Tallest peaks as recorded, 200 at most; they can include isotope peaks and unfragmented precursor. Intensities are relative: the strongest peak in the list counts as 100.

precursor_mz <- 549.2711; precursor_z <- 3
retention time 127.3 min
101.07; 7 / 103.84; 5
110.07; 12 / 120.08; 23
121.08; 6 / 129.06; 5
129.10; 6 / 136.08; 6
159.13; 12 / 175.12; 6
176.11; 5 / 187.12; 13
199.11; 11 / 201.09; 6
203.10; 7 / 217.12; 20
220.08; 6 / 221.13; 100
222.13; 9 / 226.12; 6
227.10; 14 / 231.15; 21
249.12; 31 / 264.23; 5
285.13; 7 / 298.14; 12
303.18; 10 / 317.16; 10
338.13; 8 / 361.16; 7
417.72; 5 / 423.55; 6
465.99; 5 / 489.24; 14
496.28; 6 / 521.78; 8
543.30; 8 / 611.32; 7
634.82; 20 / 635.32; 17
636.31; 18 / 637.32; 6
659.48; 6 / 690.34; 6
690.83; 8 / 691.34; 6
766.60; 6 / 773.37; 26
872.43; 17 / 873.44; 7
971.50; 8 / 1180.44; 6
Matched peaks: 175.12 is y1, 303.18 is y2, 489.24 is y4, 636.31 is y5, 773.37 is y6, 872.43 is y7, 971.50 is y8, 521.78 is y9++, 634.82 is y11++, 249.12 is b2, 690.34 is y12-H2O++, 690.83 is y12-NH3++, 221.13 is a2, 199.11 is int(EP-CO), 201.09 is int(EA), 227.10 is int(EP), 285.13 is int(HF), 298.14 is int(PEA), 101.07 is imm Q, 110.07 is imm H, 120.08 is imm F, 222.13 is a2 isotope, 635.32 is y11++ isotope, 691.34 is y12-NH3++ isotope, 873.44 is y7 isotope
Peptide call: TFEPEAVVHFGEQR (prob. 99%)
Mods: none; Precursor mass error: +1.1 ppm; Source protein: NAD-dependent epimerase/dehydratase domain-containing protein (LOC112287615, A0A2K1JYE5); Species: Physcomitrium patens

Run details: Source species: Physcomitrium patens. Conditions of this sample: material: protonema; treatment: high light; time: 1 h; mixed genotypes: wild type background (plastid roGFP2 sensor line) and gr1 knockout. Cleavage enzyme: trypsin. Instrument = Q Exactive; fragmentation = HCD.